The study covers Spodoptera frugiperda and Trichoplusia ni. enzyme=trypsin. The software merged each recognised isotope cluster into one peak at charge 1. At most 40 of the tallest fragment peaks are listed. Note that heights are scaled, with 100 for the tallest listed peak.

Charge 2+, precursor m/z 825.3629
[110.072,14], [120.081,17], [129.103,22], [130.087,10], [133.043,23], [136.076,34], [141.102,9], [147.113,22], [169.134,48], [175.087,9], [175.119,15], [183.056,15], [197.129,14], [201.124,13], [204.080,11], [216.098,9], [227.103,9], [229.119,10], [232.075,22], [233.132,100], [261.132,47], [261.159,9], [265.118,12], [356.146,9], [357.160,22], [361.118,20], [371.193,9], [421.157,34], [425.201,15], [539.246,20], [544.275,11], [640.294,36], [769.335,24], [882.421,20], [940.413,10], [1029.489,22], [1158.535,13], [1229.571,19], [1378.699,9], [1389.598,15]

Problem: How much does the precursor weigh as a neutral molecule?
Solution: That works out to 1648.711 Da: (m/z − 1.00728) × 2.

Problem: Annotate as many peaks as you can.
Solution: y1 +K 147.113, y3 +YD 425.201, y4 +N 539.246, y5 +T 640.294, y6 +E 769.335, y7 +L 882.421, y8 +F 1029.489, y9 +E 1158.535, y10 +A 1229.571, y11 +C(cam) 1389.598, b3 +M(ox)LC(cam) 421.157, y1-H2O 129.103, y1-NH3 130.087, b2-CH4SO 197.129, b3-CH4SO 357.160, a2 233.132, int C(cam)A-CO 204.080, int TN 216.098, int C(cam)A 232.075, int FL 261.159, int C(cam)AE 361.118, immonium F 120.081, immonium C(cam) 133.043, immonium Y 136.076

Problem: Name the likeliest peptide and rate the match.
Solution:
#1 M(ox)LC(cam)AEFLETNYDK: 99%

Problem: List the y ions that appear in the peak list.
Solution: y1, y3, y4, y5, y6, y7, y8, y9, y10 and y11.

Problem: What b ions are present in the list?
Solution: b3.